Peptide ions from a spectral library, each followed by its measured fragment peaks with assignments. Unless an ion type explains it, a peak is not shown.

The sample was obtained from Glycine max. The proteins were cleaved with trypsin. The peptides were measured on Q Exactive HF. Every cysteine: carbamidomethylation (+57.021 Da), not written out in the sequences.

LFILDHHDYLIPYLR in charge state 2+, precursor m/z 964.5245
136.075 ... 12 "immonium Y"
175.119 ... 38 "y1"
233.128 ... 10 "int(PY-CO)"
233.165 ... 45 "a2"
253.093 ... 17 "int(DH)"
261.125 ... 9 "int(PY)"
261.160 ... 77 "b2"
271.177 ... 8 "y2-NH3"
275.125 ... 13 "int(HH)"
288.204 ... 4 "y2"
342.204 ... 5 "int(ILD)"
366.178 ... 10 "int(LDH)"
374.244 ... 22 "b3"
390.150 ... 4 "int(DHH)"
451.265 ... 4 "y3"
479.262 ... 3 "int(ILDH)"
489.275 ... 4 "int(FILD)"
529.240 ... 7 "int(HDYL)"
531.295 ... 18 "y4-NH3"
548.319 ... 100 "y4"
595.325 ... 19 "y9++"
661.408 ... 18 "y5"
663.846 ... 17 "y10++"
711.417 ... 13 "a6"
739.417 ... 13 "b6"
769.403 ... 4 "y12-NH3++"
774.493 ... 17 "y6"
777.916 ... 5 "y12++"
834.453 ... 4 "y13++"
876.467 ... 8 "b7"
937.549 ... 53 "y7"
955.519 ... 12 "p-H2O++"
991.510 ... 7 "b8"
1052.578 ... 60 "y8"
1154.569 ... 9 "b9"
1189.639 ... 57 "y9"
1267.648 ... 12 "b10"
1268.656 ... 13 "b10 isotope"
1326.689 ... 25 "y10"
1441.719 ... 17 "y11"
1554.806 ... 11 "y12"
Posterior probability: 99%

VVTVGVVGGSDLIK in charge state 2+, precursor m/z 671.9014
129.102 ... 62 "y1-H2O"
130.086 ... 23 "y1-NH3"
147.113 ... 45 "y1"
171.149 ... 100 "a2"
199.144 ... 80 "b2"
256.166 ... 21 "int(VGV)"
258.145 ... 30 "int(TVG)"
260.196 ... 18 "y2"
282.181 ... 62 "b3-H2O"
300.192 ... 37 "b3"
357.215 ... 19 "int(VTVG)"
373.281 ... 13 "y3"
438.274 ... 22 "b5-H2O"
456.280 ... 13 "b5"
537.337 ... 11 "b6-H2O"
575.344 ... 15 "y5"
632.358 ... 13 "y6"
689.384 ... 49 "y7"
788.453 ... 50 "y8"
887.510 ... 13 "y9"
944.542 ... 65 "y10"
1043.600 ... 14 "y11"
1144.660 ... 17 "y12"
Posterior probability: 99%

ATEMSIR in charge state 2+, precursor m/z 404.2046
60.045 ... 5 "immonium S"
74.061 ... 43 "immonium T"
84.045 ... 18 "immonium E-H2O"
86.097 ... 77 "immonium L/I"
102.056 ... 39 "immonium E"
104.053 ... 8 "immonium M"
145.097 ... 100 "a2"
155.082 ... 41 "b2-H2O"
158.092 ... 11 "y1-NH3"
173.092 ... 46 "b2"
173.128 ... 21 "int(SI-CO)"
175.119 ... 69 "y1"
201.123 ... 23 "int(SI)"
203.103 ... 27 "int(TE-CO)"
213.086 ... 13 "int(TE-H2O)"
231.097 ... 16 "int(TE)"
271.175 ... 11 "y2-NH3"
284.126 ... 12 "b3-H2O"
288.203 ... 8 "y2"
358.209 ... 7 "y3-NH3"
375.235 ... 56 "y3"
506.276 ... 88 "y4"
617.306 ... 12 "y5-H2O"
635.318 ... 59 "y5"
736.369 ... 3 "y6"
Posterior probability: 99%